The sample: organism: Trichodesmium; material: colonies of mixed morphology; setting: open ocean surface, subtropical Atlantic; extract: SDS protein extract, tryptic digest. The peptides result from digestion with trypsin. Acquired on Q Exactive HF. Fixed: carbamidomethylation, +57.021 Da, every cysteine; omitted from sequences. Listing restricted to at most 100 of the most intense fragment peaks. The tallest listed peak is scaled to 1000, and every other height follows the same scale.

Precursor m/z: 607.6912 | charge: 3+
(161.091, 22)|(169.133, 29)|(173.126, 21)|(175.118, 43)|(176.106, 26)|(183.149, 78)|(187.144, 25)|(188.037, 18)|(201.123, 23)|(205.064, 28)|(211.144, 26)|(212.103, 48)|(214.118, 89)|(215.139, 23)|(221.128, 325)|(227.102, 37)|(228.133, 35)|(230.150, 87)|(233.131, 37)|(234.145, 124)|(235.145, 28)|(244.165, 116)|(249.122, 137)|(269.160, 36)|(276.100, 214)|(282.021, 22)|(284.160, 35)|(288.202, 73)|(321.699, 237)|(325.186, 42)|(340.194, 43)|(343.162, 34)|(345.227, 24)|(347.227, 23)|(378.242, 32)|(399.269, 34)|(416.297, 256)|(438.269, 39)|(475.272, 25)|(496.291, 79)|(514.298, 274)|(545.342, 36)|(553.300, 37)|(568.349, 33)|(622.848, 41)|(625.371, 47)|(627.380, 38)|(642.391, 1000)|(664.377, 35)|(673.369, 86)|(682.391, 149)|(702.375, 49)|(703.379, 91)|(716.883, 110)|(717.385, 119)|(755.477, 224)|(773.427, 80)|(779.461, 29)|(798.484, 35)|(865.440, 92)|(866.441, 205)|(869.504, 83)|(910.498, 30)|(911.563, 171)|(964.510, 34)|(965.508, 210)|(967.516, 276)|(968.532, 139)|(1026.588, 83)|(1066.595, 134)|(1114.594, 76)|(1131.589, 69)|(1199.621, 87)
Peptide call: no confident match
Neutral mass: 1820.052 Da